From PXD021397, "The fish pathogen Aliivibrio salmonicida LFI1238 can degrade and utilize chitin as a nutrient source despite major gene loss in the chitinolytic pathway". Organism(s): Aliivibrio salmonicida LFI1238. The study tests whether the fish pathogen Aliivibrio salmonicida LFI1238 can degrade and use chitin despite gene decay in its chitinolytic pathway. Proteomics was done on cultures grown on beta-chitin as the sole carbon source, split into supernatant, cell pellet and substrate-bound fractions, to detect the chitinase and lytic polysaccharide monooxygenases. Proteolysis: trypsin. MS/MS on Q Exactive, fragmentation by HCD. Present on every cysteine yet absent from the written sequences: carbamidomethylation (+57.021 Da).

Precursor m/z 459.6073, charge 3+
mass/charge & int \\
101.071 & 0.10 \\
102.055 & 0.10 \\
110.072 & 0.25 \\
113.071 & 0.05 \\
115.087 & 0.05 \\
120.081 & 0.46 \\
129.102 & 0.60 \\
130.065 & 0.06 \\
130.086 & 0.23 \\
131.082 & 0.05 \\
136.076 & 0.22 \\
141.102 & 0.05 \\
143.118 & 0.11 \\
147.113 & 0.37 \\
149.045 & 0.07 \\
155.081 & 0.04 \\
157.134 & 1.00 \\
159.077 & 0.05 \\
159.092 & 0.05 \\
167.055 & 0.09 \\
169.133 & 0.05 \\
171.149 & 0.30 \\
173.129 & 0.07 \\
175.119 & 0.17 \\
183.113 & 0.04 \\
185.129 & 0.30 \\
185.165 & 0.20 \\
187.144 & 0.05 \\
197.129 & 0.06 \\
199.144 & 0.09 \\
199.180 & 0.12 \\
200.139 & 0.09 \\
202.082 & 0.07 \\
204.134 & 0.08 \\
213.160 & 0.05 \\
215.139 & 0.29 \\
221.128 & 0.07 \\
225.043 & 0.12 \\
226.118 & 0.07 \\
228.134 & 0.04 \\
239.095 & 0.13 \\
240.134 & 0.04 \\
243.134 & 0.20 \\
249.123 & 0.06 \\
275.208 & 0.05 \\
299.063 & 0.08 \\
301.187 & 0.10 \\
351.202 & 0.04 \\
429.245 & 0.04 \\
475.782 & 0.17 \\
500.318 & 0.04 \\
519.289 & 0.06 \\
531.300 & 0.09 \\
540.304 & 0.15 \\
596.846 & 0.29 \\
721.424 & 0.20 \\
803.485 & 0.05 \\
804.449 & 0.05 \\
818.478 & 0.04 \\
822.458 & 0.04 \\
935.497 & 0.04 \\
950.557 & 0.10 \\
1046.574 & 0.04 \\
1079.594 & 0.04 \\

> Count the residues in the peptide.
Number of residues: 11.

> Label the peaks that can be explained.
147.113: y1; 275.208: y2; 500.318: y4; 803.485: y6; 950.557: y7; 475.782: y7^2; 1079.594: y8; 540.304: y8^2; 596.846: y9^2; 185.129: b2; 129.102: y1-H2O; 130.086: y1-NH3; 531.300: y8-H2O^2; 157.134: a2; 101.071: immonium Q; 102.055: immonium E; 120.081: immonium F

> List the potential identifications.
ALLEFFRPQKK
Assignment confidence: 0.99

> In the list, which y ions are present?
y1, y2, y4, y6, y7, y8 and y9.

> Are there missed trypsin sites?
1 missed, following K10.